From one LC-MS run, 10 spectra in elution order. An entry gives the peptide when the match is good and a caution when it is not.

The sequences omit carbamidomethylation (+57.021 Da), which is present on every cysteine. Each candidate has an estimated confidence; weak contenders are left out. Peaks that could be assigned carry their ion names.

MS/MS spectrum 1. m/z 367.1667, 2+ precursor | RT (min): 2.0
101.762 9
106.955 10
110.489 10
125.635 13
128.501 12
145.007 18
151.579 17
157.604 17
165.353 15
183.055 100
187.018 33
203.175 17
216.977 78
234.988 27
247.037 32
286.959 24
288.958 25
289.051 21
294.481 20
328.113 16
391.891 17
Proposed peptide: unknown

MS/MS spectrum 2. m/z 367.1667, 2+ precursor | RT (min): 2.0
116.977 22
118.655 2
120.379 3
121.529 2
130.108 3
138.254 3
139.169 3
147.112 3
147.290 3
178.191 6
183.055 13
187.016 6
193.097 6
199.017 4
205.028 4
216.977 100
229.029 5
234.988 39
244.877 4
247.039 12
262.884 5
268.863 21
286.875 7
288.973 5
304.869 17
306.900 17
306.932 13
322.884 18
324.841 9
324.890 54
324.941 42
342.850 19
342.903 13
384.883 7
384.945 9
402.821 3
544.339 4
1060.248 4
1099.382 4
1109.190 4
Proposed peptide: unknown

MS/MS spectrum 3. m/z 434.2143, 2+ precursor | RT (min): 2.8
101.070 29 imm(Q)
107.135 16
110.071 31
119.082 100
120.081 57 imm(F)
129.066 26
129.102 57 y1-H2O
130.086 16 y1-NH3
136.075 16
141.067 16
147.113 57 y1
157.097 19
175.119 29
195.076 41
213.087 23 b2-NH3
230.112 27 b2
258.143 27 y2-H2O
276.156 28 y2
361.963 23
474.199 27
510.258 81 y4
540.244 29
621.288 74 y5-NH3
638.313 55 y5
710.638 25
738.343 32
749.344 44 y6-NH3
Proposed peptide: TQQSFEK - 85%; anything else - 15%
Modified residues: none

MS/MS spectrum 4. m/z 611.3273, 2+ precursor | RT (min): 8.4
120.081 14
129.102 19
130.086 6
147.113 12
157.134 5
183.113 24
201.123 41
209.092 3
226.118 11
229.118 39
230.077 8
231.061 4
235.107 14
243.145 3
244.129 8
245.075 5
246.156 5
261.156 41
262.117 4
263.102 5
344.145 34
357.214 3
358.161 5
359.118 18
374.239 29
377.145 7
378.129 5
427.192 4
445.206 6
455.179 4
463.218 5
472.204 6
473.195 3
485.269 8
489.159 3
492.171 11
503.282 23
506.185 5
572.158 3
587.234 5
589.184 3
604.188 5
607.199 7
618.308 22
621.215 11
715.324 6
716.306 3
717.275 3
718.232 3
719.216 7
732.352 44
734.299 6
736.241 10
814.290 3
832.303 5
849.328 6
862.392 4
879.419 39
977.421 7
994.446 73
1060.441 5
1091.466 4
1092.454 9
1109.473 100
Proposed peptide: no confident match

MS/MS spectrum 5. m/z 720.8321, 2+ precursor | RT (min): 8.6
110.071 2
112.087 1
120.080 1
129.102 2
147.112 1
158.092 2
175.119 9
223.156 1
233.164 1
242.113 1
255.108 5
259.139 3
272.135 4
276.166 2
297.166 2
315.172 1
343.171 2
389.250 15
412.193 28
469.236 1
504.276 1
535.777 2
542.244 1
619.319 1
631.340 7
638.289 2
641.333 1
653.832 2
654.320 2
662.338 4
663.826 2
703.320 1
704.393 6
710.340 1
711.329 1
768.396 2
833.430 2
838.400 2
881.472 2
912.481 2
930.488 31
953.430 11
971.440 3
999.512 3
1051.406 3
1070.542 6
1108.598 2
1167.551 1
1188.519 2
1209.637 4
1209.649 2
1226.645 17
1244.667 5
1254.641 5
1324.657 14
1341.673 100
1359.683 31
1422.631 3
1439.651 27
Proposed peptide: none found

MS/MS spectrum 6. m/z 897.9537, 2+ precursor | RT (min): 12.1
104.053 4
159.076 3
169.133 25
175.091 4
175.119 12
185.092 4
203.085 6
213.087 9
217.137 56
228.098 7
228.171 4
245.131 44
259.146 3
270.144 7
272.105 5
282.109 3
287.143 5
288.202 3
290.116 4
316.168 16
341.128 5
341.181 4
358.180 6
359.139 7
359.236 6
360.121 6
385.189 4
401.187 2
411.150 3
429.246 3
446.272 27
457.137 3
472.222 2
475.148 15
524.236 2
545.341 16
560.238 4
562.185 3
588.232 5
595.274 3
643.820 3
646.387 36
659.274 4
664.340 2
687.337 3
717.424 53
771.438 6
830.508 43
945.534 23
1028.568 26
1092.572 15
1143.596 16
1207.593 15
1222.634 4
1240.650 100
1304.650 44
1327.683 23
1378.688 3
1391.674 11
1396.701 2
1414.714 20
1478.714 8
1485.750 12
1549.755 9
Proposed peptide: none found

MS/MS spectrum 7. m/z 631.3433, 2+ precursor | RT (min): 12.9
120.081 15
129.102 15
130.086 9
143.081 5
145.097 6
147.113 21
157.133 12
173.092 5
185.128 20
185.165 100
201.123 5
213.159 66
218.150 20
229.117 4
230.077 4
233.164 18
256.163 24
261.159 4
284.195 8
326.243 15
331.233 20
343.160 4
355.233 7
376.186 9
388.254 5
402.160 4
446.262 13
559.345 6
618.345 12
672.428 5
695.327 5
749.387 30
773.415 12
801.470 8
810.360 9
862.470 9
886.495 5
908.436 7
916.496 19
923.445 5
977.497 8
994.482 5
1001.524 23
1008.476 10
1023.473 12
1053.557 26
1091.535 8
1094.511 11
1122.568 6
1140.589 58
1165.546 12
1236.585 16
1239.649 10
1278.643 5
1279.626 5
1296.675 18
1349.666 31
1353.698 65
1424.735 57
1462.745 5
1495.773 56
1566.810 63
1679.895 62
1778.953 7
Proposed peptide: no peptide assigned

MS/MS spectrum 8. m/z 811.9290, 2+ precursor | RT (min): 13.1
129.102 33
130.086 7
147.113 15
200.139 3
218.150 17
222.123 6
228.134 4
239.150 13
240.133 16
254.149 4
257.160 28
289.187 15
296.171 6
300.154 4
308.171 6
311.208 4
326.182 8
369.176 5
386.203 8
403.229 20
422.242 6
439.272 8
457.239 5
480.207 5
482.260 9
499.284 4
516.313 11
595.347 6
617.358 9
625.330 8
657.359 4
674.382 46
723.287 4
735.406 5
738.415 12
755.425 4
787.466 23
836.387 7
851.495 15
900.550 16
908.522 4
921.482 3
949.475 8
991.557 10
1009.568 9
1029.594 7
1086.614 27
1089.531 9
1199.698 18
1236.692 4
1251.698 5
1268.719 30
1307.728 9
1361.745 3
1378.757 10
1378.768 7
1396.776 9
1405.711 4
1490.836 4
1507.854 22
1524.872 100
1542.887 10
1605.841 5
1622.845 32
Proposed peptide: no confident match

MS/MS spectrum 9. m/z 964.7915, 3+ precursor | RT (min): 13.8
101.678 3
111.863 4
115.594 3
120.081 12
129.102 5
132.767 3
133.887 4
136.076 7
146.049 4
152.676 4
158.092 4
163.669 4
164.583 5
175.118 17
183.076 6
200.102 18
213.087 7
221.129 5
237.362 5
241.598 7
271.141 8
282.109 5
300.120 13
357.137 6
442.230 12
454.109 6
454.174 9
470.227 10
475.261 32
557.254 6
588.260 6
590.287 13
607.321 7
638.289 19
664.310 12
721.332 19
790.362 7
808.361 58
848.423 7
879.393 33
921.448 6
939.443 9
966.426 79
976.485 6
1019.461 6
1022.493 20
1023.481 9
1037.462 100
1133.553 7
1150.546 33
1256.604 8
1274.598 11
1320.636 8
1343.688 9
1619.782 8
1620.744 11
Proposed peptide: none found

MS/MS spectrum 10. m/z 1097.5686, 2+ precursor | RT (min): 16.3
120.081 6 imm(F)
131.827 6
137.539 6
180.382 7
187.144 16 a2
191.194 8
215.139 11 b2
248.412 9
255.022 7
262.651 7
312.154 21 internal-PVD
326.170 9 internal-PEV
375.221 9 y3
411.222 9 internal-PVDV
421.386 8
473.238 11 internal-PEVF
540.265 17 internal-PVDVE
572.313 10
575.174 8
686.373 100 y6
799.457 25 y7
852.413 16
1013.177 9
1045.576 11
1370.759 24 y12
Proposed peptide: TISSNSFSPEVFVLPVDVEK - 90%
Modified residues: none

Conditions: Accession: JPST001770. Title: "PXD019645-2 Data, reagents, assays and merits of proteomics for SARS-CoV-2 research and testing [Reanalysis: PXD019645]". Cleaved with trypsin. Instrument of acquisition: Orbitrap Fusion Lumos.